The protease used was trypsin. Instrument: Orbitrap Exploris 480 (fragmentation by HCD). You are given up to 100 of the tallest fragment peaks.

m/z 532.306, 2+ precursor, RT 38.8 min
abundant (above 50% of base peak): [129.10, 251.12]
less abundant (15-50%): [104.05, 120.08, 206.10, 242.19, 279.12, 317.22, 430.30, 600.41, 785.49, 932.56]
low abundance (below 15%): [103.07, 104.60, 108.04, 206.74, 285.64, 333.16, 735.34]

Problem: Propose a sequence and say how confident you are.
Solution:
1. MFGQGLLKGL (99%)

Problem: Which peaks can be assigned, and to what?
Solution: 317.22 y3 | 430.30 y4 | 600.41 y6 | 785.49 y8 | 932.56 y9 | 279.12 b2 | 251.12 a2 | 242.19 internal LK | 104.05 M immonium | 120.08 F immonium